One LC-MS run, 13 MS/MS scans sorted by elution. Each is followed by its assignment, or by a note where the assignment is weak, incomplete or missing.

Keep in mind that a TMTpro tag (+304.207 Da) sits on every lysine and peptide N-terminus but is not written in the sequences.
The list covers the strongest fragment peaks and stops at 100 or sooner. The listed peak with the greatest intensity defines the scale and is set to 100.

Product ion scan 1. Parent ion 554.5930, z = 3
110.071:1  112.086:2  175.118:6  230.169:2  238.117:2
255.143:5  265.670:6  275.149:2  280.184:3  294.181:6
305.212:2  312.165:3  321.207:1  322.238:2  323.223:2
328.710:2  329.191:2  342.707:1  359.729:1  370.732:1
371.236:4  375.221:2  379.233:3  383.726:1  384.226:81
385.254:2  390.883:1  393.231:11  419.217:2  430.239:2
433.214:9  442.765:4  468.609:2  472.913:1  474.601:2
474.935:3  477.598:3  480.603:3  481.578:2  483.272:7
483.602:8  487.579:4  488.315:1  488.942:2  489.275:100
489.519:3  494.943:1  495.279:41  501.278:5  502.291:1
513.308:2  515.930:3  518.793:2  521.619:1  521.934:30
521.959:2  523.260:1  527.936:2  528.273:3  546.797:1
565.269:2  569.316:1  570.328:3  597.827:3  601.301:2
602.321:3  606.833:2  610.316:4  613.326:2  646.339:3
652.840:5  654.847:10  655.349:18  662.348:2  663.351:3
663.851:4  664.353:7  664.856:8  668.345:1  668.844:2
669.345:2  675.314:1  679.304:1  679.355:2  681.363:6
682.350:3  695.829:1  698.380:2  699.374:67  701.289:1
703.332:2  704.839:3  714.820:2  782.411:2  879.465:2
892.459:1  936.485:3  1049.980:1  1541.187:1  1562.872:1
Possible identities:
1. S[Phospho]RGPT[Phospho]PTATGPR (0.99)
Fragment ions: 699.374 y7 | 521.934 precursor-H3PO4+++ | 433.214 b5-H3PO4++ | 265.670 b2-H3PO4++ | 175.118 y1 | 294.181 b3-H3PO4++ | 681.363 y7-H2O | 255.143 y2-NH3 | 501.278 y5 | 602.321 y6 | 936.485 y10-H3PO4 | 312.165 y3-NH3 | 682.350 y7-NH3 | 305.212 whole tag | 782.411 y8-H3PO4 | 879.465 y9-H3PO4 | 430.239 y4 | 112.086 R-NH3 immonium | 329.191 y3 | 342.707 b4-H3PO4++ | 546.797 y11-H3PO4++

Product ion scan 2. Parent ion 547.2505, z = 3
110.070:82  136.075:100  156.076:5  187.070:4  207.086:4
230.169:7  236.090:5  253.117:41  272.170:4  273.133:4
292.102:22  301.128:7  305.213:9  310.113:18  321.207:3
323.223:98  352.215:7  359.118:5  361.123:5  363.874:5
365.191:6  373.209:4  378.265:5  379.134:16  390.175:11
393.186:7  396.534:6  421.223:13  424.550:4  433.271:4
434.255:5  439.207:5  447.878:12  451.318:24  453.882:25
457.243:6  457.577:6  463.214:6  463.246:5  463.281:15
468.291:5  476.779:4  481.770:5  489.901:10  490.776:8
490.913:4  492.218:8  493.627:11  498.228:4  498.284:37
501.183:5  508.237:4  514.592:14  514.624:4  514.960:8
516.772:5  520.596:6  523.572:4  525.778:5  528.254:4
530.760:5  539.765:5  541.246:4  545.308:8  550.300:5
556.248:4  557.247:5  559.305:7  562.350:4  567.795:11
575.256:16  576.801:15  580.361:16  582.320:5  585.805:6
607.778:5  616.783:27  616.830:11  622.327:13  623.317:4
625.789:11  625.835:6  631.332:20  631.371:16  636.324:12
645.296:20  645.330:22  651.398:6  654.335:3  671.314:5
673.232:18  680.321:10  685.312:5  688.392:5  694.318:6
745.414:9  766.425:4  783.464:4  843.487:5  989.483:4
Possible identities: no reliable match

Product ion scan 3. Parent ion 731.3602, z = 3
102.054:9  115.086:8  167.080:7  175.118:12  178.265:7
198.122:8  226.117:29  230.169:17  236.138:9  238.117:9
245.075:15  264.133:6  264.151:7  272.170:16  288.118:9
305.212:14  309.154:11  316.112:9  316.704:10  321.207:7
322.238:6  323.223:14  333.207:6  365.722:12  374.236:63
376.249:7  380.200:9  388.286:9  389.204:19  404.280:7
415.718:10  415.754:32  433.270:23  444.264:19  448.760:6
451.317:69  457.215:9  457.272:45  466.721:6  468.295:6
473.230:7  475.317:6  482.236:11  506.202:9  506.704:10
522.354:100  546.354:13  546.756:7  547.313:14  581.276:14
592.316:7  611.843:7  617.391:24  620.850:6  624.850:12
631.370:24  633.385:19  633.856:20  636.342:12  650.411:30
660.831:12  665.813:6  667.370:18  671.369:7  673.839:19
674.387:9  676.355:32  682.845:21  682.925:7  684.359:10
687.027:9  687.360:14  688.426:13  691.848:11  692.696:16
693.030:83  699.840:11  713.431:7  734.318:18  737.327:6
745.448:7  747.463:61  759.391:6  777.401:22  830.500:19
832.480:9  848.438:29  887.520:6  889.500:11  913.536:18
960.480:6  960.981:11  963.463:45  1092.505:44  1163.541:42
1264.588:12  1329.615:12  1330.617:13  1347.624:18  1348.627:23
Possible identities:
1. QNETADEATT[Phospho]PQAK (0.99)
Fragment ions: 522.354 y2 | 451.317 y1 | 374.236 y4++ | 747.463 y4 | 963.463 b6 | 1092.505 b7 | 1163.541 b8 | 676.355 b3 | 415.754 y5-H3PO4++ | 650.411 y3 | 848.438 b5 | 226.117 internal-PQ | 1348.627 b10-H3PO4 M+1 | 433.270 b1 | 777.401 b4 | 830.500 y5-H3PO4 | 633.385 y3-NH3 | 1347.624 b10-H3PO4 | 245.075 internal-DE | 547.313 b2 | 305.212 whole tag | 1264.588 b9 | 365.722 y4-NH3++ | 288.118 internal-TAD | 316.112 internal-ADE | 102.054 E immonium | 198.122 internal-PQ-CO | 759.391 b4-H2O

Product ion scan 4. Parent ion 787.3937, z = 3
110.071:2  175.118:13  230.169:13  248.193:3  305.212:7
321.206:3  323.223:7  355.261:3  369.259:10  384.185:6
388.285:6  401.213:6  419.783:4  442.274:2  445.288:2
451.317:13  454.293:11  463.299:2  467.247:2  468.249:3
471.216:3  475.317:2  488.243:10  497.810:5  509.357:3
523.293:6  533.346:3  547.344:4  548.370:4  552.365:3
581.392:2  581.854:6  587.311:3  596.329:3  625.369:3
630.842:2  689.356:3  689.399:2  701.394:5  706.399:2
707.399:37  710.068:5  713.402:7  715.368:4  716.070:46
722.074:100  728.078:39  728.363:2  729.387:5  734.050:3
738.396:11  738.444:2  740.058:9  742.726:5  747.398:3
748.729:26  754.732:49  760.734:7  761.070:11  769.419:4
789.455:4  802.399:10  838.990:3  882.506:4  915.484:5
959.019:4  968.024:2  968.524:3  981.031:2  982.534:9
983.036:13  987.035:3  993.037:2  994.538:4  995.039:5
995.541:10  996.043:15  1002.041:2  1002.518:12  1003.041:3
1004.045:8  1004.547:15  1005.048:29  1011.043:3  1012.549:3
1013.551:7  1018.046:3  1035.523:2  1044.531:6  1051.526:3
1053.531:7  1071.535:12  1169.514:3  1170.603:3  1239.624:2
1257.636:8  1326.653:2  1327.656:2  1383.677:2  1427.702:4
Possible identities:
1. KTS[Phospho]SVS[Phospho]SISQVSPER (0.90)
Fragment ions: 754.732 precursor-H3PO4+++ | 175.118 y1 | 1002.518 y9 | 1071.535 y10-H3PO4 | 454.293 b3-H3PO4++ | 802.399 y7 | 488.243 y4 | 369.259 b1++ | 1257.636 y12-H3PO4 | 305.212 whole tag | 401.213 y3 | 384.185 y3-NH3 | 1044.531 b14-H3PO4++ | 915.484 y8 | 497.810 b4-H3PO4++ | 715.368 y6 | 547.344 b5-H3PO4++ | 419.783 b2++ | 1169.514 y10 | 471.216 y4-NH3 | 1170.603 y11-H3PO4 | 587.311 y5 | 596.329 b5++ | 630.842 b6-H3PO4++

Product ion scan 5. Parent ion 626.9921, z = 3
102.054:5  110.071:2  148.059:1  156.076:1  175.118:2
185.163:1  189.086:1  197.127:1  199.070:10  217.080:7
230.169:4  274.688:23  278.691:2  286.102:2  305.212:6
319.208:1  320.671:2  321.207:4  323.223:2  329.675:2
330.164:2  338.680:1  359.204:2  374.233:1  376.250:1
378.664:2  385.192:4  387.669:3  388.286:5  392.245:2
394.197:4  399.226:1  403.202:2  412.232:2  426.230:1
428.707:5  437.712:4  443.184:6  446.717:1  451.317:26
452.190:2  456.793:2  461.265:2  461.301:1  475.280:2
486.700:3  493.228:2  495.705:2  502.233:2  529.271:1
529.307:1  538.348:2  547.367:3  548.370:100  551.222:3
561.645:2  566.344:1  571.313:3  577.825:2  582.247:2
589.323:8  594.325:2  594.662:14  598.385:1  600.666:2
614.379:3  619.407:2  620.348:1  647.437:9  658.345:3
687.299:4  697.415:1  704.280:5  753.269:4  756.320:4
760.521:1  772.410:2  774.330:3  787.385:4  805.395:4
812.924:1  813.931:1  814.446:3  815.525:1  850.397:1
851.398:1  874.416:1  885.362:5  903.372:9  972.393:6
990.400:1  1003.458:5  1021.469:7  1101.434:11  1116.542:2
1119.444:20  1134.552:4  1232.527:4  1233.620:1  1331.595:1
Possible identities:
1. SS[Phospho]QSESEIVPK (0.80)
2. S[Phospho]SQSESEIVPK (0.15)
Fragment ions, assuming the first: 548.370 y2 | 451.317 y1 | 274.688 y2++ | 1119.444 b7 | 1101.434 b7-H2O | 199.070 internal-SE-H2O | 903.372 b5 | 647.437 y3 | 589.323 b3-H3PO4 | 1021.469 b7-H3PO4 | 217.080 internal-SE | 305.212 whole tag | 972.393 b6-H2O | 102.054 E immonium | 885.362 b5-H2O | 1134.552 b8-H3PO4 | 756.320 b4-H2O | 1232.527 b8 | 687.299 b3 | 805.395 b5-H3PO4 | 774.330 b4 | 392.245 b1 | 461.265 b2-H3PO4 | 330.164 internal-SEI | 197.127 internal-VP | 990.400 b6 | 189.086 internal-SE-CO | 760.521 y4 | 1233.620 b9-H3PO4 | 1331.595 b9

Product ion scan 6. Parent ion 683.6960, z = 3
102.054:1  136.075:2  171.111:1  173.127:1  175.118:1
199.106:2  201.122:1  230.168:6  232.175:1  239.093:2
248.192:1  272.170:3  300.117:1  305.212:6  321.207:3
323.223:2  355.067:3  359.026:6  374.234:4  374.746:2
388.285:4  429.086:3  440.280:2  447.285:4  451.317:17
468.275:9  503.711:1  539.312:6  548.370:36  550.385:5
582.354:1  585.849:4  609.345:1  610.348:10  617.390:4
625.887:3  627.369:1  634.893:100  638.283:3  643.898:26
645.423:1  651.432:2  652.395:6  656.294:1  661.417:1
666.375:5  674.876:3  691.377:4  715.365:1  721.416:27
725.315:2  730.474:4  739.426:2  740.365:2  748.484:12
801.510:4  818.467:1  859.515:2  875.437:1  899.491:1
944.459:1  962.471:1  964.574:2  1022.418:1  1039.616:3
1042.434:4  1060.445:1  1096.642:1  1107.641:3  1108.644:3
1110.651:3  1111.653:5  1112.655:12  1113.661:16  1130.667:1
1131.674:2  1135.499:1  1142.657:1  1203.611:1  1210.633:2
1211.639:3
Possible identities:
1. S[Phospho]PSSTESLQPTVK (0.85)
Fragment ions: 451.317 y1 | 748.484 y4 | 305.212 whole tag | 550.385 y2 | 730.474 y4-H2O | 1042.434 b7-H2O | 638.283 b3-H2O | 374.746 y4++ | 651.432 y3 | 725.315 b4-H2O | 859.515 y5-NH3 | 656.294 b3 | 102.054 E immonium | 875.437 b6-H3PO4 | 1203.611 b9-H3PO4 | 1060.445 b7 | 962.471 b7-H3PO4

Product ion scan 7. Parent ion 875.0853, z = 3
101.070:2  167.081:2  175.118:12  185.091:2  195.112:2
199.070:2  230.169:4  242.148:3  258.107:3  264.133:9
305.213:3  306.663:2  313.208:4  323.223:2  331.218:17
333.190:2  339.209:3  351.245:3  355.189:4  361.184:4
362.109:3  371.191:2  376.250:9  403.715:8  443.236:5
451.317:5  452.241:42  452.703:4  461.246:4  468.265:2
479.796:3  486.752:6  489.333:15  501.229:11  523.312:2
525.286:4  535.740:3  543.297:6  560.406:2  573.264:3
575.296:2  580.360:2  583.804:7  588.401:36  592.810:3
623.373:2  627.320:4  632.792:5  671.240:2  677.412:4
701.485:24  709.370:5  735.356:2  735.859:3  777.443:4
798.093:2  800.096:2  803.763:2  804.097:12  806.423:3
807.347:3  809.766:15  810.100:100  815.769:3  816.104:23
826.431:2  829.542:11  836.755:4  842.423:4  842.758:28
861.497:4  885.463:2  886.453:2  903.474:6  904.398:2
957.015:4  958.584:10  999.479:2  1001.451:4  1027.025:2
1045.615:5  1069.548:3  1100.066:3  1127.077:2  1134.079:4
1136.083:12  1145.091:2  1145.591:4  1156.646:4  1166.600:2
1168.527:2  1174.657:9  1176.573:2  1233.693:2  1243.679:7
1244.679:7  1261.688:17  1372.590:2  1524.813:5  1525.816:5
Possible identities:
1. ALVIQESESPPS[Phospho]PPPS[Phospho]PDRR (0.99)
Fragment ions: 452.241 y8-H3PO4++ | 588.401 b3 | 701.485 b4 | 1261.688 b9 | 331.218 y2 | 489.333 b2 | 175.118 y1 | 501.229 y8++ | 829.542 b5 | 958.584 b6 | 1174.657 b8 | 376.250 b1 | 403.715 y7-H3PO4++ | 1244.679 b9-H2O M+1 | 1243.679 b9-H2O | 903.474 y8-H3PO4 | 543.297 y4 | 1525.816 b12-H3PO4 M+1 | 709.370 y6-H3PO4 | 632.792 y11-H3PO4++ | 1524.813 b12-H3PO4 | 1045.615 b7 | 842.423 precursor-H3PO4+++ | 525.286 y4-H2O | 452.703 y7++ | 355.189 y6-H3PO4++ | 1156.646 b8-H2O | 1001.451 y8 | 313.208 y2-H2O | 362.109 internal-PPS[Phospho] | 258.107 internal-QE | 806.423 y7-H3PO4 | 242.148 internal-IQ | 305.213 whole tag | 535.740 y9-H3PO4++ | 807.347 y6 | 195.112 internal-PP | 167.081 internal-SP-H2O | 560.406 a3 | 1233.693 a9 | 306.663 y5-H3PO4++ | 671.240 internal-PPPS[Phospho]PD | 904.398 y7 | 185.091 internal-SP | 371.191 internal-IQE | 101.070 Q immonium

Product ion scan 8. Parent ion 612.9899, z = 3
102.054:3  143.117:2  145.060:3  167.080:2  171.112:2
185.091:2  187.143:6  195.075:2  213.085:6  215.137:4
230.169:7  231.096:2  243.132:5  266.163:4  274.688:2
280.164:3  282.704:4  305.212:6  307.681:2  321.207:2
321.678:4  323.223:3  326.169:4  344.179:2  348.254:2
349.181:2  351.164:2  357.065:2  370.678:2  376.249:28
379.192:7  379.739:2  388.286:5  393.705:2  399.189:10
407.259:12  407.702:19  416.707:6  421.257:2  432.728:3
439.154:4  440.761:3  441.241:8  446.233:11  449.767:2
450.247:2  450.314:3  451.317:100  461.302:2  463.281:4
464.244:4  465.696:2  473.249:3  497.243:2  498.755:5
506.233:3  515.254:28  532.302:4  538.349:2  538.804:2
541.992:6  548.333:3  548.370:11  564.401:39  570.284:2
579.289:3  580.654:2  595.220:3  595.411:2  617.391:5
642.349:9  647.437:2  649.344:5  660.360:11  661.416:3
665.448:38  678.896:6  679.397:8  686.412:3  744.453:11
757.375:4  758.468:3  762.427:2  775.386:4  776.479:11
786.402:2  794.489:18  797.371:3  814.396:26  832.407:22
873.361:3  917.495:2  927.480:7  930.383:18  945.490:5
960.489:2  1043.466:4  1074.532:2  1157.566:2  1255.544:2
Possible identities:
1. ASS[Phospho]QDGLETLK (0.95)
Fragment ions: 451.317 y1 | 564.401 y2 | 665.448 y3 | 376.249 b1 | 832.407 b6-H3PO4 | 930.383 b6 | 794.489 y4 | 776.479 y4-H2O | 660.360 b4-H3PO4 | 187.143 internal-TL-CO | 305.212 whole tag | 213.085 internal-ET-H2O | 945.490 b7-H3PO4 | 243.132 internal-LE | 1043.466 b7 | 532.302 b3-H3PO4 | 215.137 internal-TL | 326.169 internal-LET-H2O | 282.704 y2++ | 463.281 b2 | 775.386 b5-H3PO4 | 102.054 E immonium | 873.361 b5 | 647.437 y3-H2O | 231.096 internal-ET | 1255.544 b9-H2O | 171.112 internal-GL | 143.117 internal-GL-CO | 344.179 internal-LET | 348.254 a1 | 1074.532 b8-H3PO4

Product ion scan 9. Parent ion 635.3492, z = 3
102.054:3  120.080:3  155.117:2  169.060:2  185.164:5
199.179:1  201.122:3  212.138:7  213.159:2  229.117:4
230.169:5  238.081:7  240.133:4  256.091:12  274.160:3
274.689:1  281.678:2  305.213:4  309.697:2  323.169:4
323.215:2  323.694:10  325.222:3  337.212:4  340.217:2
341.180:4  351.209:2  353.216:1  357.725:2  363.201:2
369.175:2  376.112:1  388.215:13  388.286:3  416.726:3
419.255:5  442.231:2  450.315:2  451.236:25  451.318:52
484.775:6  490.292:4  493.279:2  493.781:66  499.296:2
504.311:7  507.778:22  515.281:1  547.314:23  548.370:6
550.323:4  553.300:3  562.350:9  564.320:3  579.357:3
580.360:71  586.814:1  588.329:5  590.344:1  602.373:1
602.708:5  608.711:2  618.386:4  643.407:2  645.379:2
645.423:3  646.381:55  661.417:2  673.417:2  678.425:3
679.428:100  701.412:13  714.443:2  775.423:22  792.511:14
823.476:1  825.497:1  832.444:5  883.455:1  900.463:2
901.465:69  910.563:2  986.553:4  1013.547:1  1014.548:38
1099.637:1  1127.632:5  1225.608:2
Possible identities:
1. NAGVEGS[Phospho]LIVEK (0.99)
Fragment ions: 679.428 y3 | 580.360 y2 | 901.465 b7-H3PO4 | 646.381 b4 | 451.318 y1 | 1014.548 b8-H3PO4 | 547.314 b3 | 775.423 b5 | 792.511 y4 | 562.350 y2-H2O | 1127.632 b9-H3PO4 | 832.444 b6 | 419.255 b1 | 185.164 internal-IV-CO | 305.213 whole tag | 618.386 a4 | 490.292 b2 | 229.117 internal-VE | 102.054 E immonium | 201.122 internal-VE-CO | 213.159 internal-IV | 340.217 y3++ | 661.417 y3-H2O | 281.678 y2-H2O++ | 1225.608 b9

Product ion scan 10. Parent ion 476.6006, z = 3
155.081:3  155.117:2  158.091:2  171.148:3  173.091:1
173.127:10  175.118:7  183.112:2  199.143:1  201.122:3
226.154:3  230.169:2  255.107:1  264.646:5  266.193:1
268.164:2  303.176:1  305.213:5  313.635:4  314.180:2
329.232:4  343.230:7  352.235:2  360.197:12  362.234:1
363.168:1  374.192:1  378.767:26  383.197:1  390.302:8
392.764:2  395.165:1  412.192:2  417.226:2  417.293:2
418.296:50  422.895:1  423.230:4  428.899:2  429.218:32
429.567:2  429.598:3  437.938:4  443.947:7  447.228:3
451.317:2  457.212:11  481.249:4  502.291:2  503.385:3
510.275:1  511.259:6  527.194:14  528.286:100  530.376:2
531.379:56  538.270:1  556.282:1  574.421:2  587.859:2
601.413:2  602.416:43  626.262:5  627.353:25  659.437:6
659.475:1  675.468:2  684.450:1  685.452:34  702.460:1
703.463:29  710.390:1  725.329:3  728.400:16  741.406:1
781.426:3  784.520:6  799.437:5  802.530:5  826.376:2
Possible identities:
1. LLATVVS[Phospho]GQR (0.99)
Fragment ions: 528.286 y5-H3PO4 | 531.379 b2 | 418.296 b1 | 602.416 b3 | 685.452 b4-H2O | 429.218 y4-H3PO4 | 703.463 b4 | 627.353 y6-H3PO4 | 728.400 y7-H3PO4 | 527.194 y4 | 360.197 y3 | 173.127 internal-TV-CO | 390.302 a1 | 175.118 y1 | 784.520 b5-H2O | 305.213 whole tag | 264.646 y5-H3PO4++ | 626.262 y5 | 799.437 y8-H3PO4 | 802.530 b5 | 313.635 y5++ | 201.122 internal-TV | 725.329 y6 | 503.385 a2 | 155.081 internal-AT-H2O | 171.148 internal-VV-CO | 675.468 a4 | 574.421 a3 | 314.180 y6-H3PO4++ | 183.112 internal-TV-H2O | 826.376 y7 | 158.091 y1-NH3 | 303.176 y2 | 173.091 internal-AT | 199.143 internal-VV | 363.168 y6++

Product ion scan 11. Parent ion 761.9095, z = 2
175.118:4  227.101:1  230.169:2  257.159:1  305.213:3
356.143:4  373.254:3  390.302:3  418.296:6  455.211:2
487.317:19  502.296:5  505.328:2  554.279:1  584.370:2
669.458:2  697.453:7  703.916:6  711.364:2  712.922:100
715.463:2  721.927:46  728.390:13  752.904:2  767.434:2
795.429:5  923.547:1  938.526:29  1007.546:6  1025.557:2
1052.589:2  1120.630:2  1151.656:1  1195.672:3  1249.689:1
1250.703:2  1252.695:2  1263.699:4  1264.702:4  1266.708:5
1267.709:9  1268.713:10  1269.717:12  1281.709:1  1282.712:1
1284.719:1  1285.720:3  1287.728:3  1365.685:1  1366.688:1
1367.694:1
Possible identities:
1. LS[Phospho]PIPEEVVR (0.99)
Fragment ions: 712.922 precursor-H3PO4++ | 938.526 y8 | 487.317 b2-H3PO4 | 728.390 y6 | 697.453 b4-H3PO4 | 418.296 b1 | 1007.546 y9-H3PO4 | 795.429 b4 | 502.296 y4 | 175.118 y1 | 356.143 internal-PEE | 373.254 y3 | 390.302 a1 | 305.213 whole tag | 711.364 y6-NH3 | 455.211 internal-PEEV | 767.434 a4 | 584.370 b3-H3PO4 | 1052.589 b7-H3PO4 | 752.904 precursor-H2O++ | 923.547 b6-H3PO4 | 227.101 internal-PE | 1151.656 b8-H3PO4 | 257.159 y2-NH3 | 554.279 internal-PEEVV

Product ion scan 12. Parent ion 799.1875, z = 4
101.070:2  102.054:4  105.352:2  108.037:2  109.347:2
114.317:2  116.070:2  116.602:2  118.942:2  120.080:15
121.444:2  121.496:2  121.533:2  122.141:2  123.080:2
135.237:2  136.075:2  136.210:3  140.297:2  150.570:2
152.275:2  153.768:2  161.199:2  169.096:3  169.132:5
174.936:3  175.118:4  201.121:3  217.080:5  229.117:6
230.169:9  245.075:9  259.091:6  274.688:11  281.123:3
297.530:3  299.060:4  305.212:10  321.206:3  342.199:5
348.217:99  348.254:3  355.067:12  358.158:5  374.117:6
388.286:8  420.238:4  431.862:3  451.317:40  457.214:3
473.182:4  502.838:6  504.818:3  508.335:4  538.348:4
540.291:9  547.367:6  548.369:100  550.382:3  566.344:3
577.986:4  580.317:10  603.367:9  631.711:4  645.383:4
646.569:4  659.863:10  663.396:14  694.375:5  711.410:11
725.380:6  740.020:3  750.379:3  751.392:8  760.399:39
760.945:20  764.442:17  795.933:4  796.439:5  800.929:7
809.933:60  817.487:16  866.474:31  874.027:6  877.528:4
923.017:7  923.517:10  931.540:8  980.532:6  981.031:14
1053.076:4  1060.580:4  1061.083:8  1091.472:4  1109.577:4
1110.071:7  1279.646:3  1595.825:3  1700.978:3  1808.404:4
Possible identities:
1. KVS[Phospho]VSESNVLLDEEVLTDPK (0.80)
2. KVSVS[Phospho]ESNVLLDEEVLTDPK (0.10)
Fragment ions, assuming the first: 548.369 y2 | 809.933 b9++ | 451.317 y1 | 760.399 b8++ | 866.474 b10++ | 760.945 b9-H3PO4++ | 764.442 y4 | 817.487 b10-H3PO4++ | 663.396 y3 | 711.410 b8-H3PO4++ | 274.688 y2++ | 923.517 b11++ M+1 | 305.212 whole tag | 659.863 b6++ | 245.075 internal-DE | 931.540 b12-H3PO4++ | 751.392 b8-H2O++ | 1061.083 b14-H3PO4++ M+1 | 923.017 b11++ | 1110.071 b14++ M+1 | 800.929 b9-H2O++ | 259.091 internal-EE | 502.838 b4-H3PO4++ | 874.027 b11-H3PO4++ | 374.117 internal-DEE | 980.532 b12++ | 229.117 internal-LD | 358.158 internal-LDE | 694.375 b7-H2O++ | 342.199 internal-LLD | 217.080 internal-SE | 1109.577 b14++ | 1060.580 b14-H3PO4++ | 877.528 y5 | 102.054 E immonium | 473.182 internal-DEEV | 645.383 y3-H2O | 201.121 internal-LD-CO

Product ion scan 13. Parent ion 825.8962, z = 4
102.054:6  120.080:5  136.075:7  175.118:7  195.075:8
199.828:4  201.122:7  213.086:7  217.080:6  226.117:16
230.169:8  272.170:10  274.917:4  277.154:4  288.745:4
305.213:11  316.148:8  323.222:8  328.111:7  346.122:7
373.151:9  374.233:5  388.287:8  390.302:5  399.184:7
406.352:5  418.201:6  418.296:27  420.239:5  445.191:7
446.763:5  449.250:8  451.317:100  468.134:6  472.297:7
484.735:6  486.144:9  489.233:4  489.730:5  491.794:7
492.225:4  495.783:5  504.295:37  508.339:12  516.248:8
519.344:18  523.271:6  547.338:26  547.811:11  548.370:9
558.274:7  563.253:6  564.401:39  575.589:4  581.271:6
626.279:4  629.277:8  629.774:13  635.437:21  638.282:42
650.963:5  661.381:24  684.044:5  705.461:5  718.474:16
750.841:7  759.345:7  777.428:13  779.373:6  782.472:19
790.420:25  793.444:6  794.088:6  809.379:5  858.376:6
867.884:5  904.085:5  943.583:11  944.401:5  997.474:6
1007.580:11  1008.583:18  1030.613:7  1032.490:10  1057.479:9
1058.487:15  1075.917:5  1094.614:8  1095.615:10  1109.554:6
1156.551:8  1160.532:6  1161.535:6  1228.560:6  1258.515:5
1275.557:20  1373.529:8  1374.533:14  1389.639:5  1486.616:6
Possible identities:
1. LENEGS[Phospho]DEDIETDVLYSPQM[Oxidation]ALK (0.95)
Fragment ions: 451.317 y1 | 564.401 y2 | 504.295 y6++ | 418.296 b1 | 547.338 b2 | 790.420 b4 | 661.381 b3 | 635.437 y3 | 1275.557 b9-H3PO4 | 782.472 y4 | 519.344 a2 | 226.117 internal-PQ | 718.474 y4-CH4SO | 547.811 y7++ | 305.213 whole tag | 1007.580 y6 | 943.583 y6-CH4SO | 1095.615 y7 M+1 | 373.151 internal-PQM[Oxidation] | 316.148 internal-TDV | 1373.529 b9 | 1094.614 y7 | 136.075 Y immonium | 472.297 y6-CH4SO++ | 1030.613 y7-CH4SO | 346.122 internal-ETD | 445.191 internal-ETDV | 328.111 internal-ETD-H2O | 1161.535 b8-H3PO4 M+1 | 1486.616 b10 | 217.080 internal-TD | 1160.532 b8-H3PO4 | 102.054 E immonium | 1258.515 b8 | 495.783 y6-NH3++ | 390.302 a1 | 277.154 internal-LY

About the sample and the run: TMT-labelled peptides enriched for phosphopeptides (pS/pT/pY), fractionated, analysed by LC-MS with a 180 min gradient. Conditions of this sample: fraction: 5. The proteins underwent trypsin digestion. The data were collected using HCD fragmentation.